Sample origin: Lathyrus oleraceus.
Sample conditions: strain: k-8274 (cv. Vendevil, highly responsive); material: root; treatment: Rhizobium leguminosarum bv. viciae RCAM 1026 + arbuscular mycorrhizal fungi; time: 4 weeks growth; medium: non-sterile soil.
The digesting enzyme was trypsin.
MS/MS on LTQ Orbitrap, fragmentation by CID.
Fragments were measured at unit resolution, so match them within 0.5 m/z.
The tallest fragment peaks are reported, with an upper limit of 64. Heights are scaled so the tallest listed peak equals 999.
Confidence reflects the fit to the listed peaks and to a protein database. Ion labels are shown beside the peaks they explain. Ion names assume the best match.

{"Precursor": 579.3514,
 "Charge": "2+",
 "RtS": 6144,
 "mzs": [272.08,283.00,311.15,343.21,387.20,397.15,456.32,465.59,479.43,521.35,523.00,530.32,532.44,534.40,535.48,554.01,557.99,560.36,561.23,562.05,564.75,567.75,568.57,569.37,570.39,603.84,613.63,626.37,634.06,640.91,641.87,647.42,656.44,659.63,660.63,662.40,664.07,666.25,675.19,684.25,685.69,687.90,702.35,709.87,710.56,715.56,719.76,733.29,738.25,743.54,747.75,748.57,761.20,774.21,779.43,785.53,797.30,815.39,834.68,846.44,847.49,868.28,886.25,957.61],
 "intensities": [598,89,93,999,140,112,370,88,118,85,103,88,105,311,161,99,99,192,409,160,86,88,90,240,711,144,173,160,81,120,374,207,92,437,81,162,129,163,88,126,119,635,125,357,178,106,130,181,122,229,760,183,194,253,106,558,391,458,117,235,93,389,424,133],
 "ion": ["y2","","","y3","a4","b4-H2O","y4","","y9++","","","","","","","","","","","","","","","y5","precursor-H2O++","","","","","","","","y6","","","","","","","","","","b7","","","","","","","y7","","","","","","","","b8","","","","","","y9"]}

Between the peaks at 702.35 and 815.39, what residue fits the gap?
The two peaks differ by 113.04; this matches leucine or isoleucine (L/I), residue mass 113.08.

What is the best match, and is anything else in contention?
SITLSSLIAPR
Assignment confidence: very strong, 99%

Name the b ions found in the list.
b7 and b8.

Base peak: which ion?
The ion observed at m/z 343.21 is y3. It represents the last 3 residues (APR), charge 1+.